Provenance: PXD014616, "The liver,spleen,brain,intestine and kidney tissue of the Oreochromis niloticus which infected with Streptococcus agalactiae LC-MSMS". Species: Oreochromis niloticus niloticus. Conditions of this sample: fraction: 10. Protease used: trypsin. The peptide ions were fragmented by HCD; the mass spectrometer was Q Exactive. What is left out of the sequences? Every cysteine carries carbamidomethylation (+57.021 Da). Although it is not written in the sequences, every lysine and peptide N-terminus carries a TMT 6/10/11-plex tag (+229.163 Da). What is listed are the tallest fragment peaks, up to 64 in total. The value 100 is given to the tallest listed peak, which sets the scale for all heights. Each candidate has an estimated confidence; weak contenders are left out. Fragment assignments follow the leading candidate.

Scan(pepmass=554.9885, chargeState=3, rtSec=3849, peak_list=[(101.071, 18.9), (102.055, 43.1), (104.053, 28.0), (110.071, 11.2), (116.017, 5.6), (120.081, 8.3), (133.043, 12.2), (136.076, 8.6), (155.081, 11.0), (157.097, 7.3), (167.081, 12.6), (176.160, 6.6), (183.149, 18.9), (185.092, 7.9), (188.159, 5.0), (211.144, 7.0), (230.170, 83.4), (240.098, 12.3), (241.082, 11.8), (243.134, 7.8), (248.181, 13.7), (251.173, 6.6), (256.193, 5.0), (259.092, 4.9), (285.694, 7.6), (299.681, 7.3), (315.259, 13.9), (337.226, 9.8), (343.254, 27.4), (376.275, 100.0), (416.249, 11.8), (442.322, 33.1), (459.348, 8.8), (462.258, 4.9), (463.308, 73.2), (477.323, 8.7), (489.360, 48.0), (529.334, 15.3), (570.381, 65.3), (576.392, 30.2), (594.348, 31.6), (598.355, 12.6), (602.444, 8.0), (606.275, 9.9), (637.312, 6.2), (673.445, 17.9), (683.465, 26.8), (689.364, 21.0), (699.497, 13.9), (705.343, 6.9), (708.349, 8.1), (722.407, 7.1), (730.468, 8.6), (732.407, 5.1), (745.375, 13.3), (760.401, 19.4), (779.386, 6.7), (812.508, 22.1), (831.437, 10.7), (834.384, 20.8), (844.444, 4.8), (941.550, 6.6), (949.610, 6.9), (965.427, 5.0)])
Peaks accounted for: 376.275 [y1 +K] | 463.308 [y2 +S] | 594.348 [y3 +M] | 722.407 [y4 +Q] | 343.254 [b1 +I] | 442.322 [b2 +V] | 570.381 [b3 +Q] | 683.465 [b4 +L] | 812.508 [b5 +E] | 941.550 [b6 +E] | 315.259 [a1] | 101.071 [immonium Q] | 102.055 [immonium E] | 104.053 [immonium M] | 230.170 [whole tag]
Best hit: IVQLEEQMSK (confidence 99%)
PTMs: only the fixed ones
Formula: C67[13C]8H129N15[15N]2O22S
Calculated mass: 1661.9428 Da
Mass error: +0.5 ppm
Matched intensity: 52%
Bond coverage: 9 of 9
Protein match: Coronin (CORO1C, A0A669CZL0)
Position in protein: 475-484
Stretches of unproven order: none